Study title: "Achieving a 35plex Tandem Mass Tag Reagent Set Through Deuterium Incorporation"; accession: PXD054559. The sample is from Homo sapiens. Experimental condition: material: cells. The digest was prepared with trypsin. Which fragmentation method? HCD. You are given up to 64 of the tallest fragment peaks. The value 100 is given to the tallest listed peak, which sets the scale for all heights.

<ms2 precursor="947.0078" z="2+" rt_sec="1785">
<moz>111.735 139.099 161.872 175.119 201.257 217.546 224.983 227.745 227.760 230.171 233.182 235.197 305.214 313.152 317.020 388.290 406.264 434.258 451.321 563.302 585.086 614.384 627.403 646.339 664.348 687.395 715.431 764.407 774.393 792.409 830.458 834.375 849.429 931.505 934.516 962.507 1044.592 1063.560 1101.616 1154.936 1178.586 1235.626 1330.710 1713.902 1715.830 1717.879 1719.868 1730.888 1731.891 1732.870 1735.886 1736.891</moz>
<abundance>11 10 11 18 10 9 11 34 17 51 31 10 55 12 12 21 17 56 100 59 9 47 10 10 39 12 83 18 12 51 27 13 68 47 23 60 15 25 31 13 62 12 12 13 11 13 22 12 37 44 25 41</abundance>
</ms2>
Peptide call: [TMTpro]-EETQGITDTYK[TMTpro], probability 99%
PTMs: a TMTpro tag on the N-terminus and a TMTpro tag on K11
Elemental formula: C70[13C]14H135N15[15N]4O29
Error: -0.7 ppm
Intensity explained: 62%
Bonds covered: 10 of 10
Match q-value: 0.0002
Taxon: Homo sapiens
Ions assigned:
whole tag	305.21
a1	406.26
b1	434.26
y1	451.32
b2	563.30
y2	614.38
b3-18	646.34
b3	664.35
y3	715.43
a4	764.41
b4-18	774.39
b4	792.41
y4	830.46
b5	849.43
y5	931.51
a6	934.52
b6	962.51
y6	1044.59
b7	1063.56
y7	1101.62
b8	1178.59
y9	1330.71